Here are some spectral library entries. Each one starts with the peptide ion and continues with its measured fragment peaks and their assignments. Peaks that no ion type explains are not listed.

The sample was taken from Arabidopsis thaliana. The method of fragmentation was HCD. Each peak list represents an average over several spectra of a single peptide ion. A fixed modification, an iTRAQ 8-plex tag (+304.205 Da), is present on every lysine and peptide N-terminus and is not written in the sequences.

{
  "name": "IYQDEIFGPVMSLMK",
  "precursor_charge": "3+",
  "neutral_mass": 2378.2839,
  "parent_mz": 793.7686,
  "peaks": [[127.086,21,"internal-GP-CO"],[155.081,24,"internal-GP"],[418.292,100,"b1"],[451.314,34,"y1"],[581.359,33,"b2"],[582.352,33,"y2"],[824.440,45,"b4"],[953.486,81,"b5"],[1066.569,28,"b6"]]
}
Posterior probability: 99%

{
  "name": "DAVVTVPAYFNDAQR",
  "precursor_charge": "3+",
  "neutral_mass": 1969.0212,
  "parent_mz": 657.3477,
  "peaks": [[101.070,6,"immonium Q"],[136.075,73,"immonium Y"],[141.102,38,"internal-PA-CO"],[158.091,11,"y1-NH3"],[169.096,30,"internal-PA"],[175.118,62,"y1"],[197.128,9,"internal-VP"],[286.149,9,"y2-NH3"],[303.176,6,"y2"],[332.157,17,"internal-PAY"],[374.212,36,"y3"],[377.139,9,"internal-FND"],[420.233,64,"b1"],[463.276,12,"a2"],[491.270,100,"b2"],[562.347,21,"a3"],[590.338,96,"b3"],[603.280,9,"y5"],[689.407,25,"b4"],[750.345,13,"y6"],[772.443,36,"b5-H2O"],[790.455,9,"b5"],[913.416,19,"y7"],[984.443,16,"y8"],[1081.505,28,"y9"]]
}
Posterior probability: 99%